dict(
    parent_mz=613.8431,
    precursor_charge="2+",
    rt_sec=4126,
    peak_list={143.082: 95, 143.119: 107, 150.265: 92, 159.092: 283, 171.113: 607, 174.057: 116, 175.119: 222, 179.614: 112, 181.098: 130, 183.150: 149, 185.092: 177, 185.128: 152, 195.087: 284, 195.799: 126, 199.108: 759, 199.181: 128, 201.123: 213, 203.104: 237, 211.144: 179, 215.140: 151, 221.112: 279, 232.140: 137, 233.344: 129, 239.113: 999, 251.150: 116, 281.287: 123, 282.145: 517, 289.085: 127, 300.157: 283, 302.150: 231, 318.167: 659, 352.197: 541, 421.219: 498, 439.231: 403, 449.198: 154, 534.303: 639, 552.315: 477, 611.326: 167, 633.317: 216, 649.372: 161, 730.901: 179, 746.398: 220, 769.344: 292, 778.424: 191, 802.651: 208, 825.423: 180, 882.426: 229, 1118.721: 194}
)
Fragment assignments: 221.112 [y2] | 318.167 [y3] | 239.113 [b2] | 352.197 [b3] | 439.231 [b4] | 552.315 [b5] | 649.372 [b6] | 203.104 [y2-H2O] | 300.157 [y3-H2O] | 421.219 [b4-H2O] | 534.303 [b5-H2O] | 171.113 [internal PT-CO] | 181.098 [internal PT-H2O] | 183.150 [internal LP-CO] | 199.108 [internal PT] | 201.123 [internal LS] | 211.144 [internal LP] | 251.150 [internal HL]
Proposed sequence: THLSLPLFPTT
Estimated probability: 0.99
Modified residues: none
Chemical formula: C58H91N13O16
Explained intensity: 57%
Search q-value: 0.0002
Source protein: 5-methyltetrahydropteroyltriglutamate--homocysteine S-methyltransferase (MMYC01_210175, A0A175VRB1)
Location: 429-439
Taxon: Madurella mycetomatis
Peptide ends: one end was not made by the enzyme
Residues whose order the peaks leave open: T1-H2, L7-F8

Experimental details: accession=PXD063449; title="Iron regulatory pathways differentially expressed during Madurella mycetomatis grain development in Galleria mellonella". Species of origin: Madurella mycetomatis. Sample conditions: strain: MM55; material: mycelia; treatment: iron limitation; time: 7 days; medium: iron-deplete yeast nitrogen base with glucose and glutamine, pH 6.5; extract: SDS lysate, FASP tryptic digest. Protease: trypsin. How were the spectra acquired? On Q Exactive, using HCD.